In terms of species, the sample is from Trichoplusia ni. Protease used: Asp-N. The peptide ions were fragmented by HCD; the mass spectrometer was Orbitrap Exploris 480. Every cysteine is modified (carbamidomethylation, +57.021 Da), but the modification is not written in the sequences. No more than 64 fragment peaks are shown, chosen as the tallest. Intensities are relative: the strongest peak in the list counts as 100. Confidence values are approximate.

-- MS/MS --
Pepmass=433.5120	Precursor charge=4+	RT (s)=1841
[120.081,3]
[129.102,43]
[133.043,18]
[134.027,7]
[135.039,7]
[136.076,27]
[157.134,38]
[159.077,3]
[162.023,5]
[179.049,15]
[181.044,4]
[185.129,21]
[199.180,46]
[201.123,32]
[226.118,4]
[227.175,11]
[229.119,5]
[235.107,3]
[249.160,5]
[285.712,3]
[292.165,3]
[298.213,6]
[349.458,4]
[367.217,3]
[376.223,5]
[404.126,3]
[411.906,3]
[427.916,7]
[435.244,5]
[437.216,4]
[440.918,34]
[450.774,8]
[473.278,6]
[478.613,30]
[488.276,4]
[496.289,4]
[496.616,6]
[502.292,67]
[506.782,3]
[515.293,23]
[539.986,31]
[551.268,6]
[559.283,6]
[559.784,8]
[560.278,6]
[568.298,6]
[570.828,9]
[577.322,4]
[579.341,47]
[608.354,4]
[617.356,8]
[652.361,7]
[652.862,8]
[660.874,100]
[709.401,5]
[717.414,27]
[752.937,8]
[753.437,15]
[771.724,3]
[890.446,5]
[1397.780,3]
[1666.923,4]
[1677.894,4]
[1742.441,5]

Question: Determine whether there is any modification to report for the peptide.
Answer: None to report.

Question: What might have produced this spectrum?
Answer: LLALYKEKKERPRS (confident)

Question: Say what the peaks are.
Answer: 136.076 is Imm-Y, 157.134 is LA-CO internal, 185.129 is LA internal, 199.180 is a2, 227.175 is b2, 292.165 is YK internal, 298.213 is b3, 440.918 is y10+++, 450.774 is y7++, 478.613 is y11+++, 502.292 is y12+++, 506.782 is y8-NH3++, 515.293 is y8++, 539.986 is y13+++, 570.828 is y9-NH3++, 579.341 is y9++, 652.361 is y10-NH3++, 652.862 is y10-NH3++ isotope, 660.874 is y10++, 717.414 is y11++, 752.937 is y12++, 753.437 is y12++ isotope

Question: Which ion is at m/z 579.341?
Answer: The peak at m/z 579.341 is the ion y9++, which here means the last 9 residues (KEKKERPRS), charge 2+.

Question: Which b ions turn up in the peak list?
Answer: b2 and b3.